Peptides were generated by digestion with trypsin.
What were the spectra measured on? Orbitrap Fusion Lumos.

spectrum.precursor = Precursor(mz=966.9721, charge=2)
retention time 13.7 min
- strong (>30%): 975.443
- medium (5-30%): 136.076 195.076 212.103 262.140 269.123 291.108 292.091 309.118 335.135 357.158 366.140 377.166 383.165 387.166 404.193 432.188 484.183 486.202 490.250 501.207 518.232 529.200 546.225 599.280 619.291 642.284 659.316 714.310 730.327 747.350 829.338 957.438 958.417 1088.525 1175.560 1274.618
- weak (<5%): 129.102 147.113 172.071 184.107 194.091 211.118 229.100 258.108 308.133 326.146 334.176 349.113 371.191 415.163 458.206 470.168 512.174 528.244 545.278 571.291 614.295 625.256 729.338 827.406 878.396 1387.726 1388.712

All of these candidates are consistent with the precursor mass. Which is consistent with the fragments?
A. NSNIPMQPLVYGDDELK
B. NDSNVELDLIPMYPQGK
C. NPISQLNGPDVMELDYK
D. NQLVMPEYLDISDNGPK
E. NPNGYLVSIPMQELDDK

Option: E; peptide: NPNGYLVSIPMQELDDK. Matches (b and y ions) = 2 for A, 1 for B, 2 for C, 3 for D and 17 for E.

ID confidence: firm, 99%
Fragment ions: y8 (975.443), y10 (1175.560), internal PMQE (486.202), b4-NH3 (366.140), b5-NH3 (529.200), internal PMQ (357.158), internal PMQELD (714.310), y11 (1274.618), b2 (212.103), b3-NH3 (309.118), y5 (619.291), b2-NH3 (195.076), y4 (490.250), y9 (1088.525), y2 (262.140), internal PNG (269.123), y6-NH3 (730.327), b4 (383.165), y6 (747.350), y8-NH3 (958.417), b6-NH3 (642.284), internal PNGY (432.188), a5 (518.232), b5 (546.225), imm Y (136.076), y3 (377.166), b6 (659.316), y8-H2O (957.438), internal NGY (335.135), y7 (878.396), a2 (184.107), y12 (1387.726), b3-H2O (308.133), y1 (147.113), b3 (326.146), internal PM (229.100), y6-H2O (729.338), internal QE (258.108), b8-H2O (827.406), internal GYL (334.176), internal NG (172.071), internal QEL (371.191), b2-H2O (194.091), y1-H2O (129.102)